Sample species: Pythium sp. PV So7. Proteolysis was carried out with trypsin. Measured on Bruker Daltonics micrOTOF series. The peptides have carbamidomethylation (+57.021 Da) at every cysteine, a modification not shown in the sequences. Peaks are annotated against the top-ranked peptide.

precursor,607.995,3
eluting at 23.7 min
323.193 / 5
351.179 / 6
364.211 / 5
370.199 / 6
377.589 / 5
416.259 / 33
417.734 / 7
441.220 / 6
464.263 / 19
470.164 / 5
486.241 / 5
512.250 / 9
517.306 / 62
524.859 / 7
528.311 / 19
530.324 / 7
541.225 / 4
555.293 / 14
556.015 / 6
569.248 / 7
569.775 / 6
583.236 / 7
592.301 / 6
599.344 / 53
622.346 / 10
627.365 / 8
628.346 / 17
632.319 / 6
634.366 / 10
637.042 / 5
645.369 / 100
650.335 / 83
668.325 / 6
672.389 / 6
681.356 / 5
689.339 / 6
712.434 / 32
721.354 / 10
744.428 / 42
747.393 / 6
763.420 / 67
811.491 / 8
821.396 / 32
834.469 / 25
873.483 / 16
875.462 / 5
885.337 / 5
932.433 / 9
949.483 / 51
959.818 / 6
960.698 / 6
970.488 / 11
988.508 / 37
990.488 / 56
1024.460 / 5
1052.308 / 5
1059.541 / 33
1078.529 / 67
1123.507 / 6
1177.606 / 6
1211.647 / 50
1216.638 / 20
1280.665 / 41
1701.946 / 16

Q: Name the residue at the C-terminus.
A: The residue is arginine (R).

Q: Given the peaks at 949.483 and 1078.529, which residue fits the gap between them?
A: Delta = 129.046; match: glutamate (E) (residue mass 129.043).

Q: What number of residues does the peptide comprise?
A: 16 residues in total.

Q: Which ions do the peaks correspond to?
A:
* 323.193 = y6++
* 351.179 = b3+
* 364.211 = y7-NH3++
* 416.259 = y4+
* 417.734 = b7++
* 464.263 = b4+
* 486.241 = y9-NH3++
* 517.306 = y5+
* 622.346 = a5+
* 627.365 = y6-H2O+
* 628.346 = y6-NH3+
* 632.319 = b5-H2O+
* 645.369 = y6+
* 650.335 = b5+
* 744.428 = y7+
* 763.420 = b6+
* 834.469 = b7+
* 873.483 = y8+
* 949.483 = b8+
* 970.488 = y9-H2O+
* 988.508 = y9+
* 1059.541 = y10+
* 1078.529 = b9+
* 1177.606 = b10+

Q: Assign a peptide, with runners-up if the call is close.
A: {"HNVLWIADEVQTGLAR": 0.99}

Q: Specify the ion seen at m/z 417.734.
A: The peak at m/z 417.734 is b7++: the first 7 residues (HNVLWIA), charge 2+.

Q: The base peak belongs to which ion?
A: That's y6+ at m/z 645.369, in other words the last 6 residues (QTGLAR), charge 1+.

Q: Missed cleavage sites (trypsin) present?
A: Count: 0.

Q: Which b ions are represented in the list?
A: b3, b4, b5, b6, b7, b8, b9 and b10.